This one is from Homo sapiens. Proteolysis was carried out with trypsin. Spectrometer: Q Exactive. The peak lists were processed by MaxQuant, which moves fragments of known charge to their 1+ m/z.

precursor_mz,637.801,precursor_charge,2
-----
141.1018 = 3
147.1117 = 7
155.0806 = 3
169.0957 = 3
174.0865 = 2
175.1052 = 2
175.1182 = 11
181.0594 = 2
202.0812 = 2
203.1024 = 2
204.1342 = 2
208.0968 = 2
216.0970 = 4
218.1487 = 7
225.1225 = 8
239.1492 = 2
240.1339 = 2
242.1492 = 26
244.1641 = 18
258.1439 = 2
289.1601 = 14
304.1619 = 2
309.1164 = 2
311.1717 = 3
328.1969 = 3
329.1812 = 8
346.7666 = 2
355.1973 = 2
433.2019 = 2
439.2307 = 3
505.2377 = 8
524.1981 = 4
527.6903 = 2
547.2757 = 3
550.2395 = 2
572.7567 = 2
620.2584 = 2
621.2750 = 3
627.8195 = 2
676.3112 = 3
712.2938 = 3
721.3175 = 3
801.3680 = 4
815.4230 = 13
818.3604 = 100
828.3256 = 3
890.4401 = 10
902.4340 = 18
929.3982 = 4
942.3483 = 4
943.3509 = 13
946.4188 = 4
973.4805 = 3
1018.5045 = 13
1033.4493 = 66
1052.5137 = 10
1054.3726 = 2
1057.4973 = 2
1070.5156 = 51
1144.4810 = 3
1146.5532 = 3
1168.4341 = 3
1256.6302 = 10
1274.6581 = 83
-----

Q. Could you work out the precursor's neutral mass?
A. M = (m/z − 1.00728) × 2 = 1273.587 Da.

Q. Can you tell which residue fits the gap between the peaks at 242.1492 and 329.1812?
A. The interval measures 87.0320 and matches serine (S), residue mass 87.0320.

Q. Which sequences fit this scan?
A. LQSQPTDTDGGR 0.99

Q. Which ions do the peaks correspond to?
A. 818.36 [y8], 1033.45 [y10], 242.15 [b2], 289.16 [y3], 175.12 [y1], 505.24 [y5], 329.18 [b3], 225.12 [b2-NH3], 929.40 [y9-NH3], 216.10 [internal-QS], 946.42 [y9], 1144.48 [y11-NH3], 311.17 [b3-H2O], 439.23 [b4-H2O], 620.26 [y6]

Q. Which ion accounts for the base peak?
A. Ion: y8. m/z: 818.3604. Corresponds to the last 8 residues (PTDTDGGR), charge 1+.

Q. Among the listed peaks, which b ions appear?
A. b2 and b3.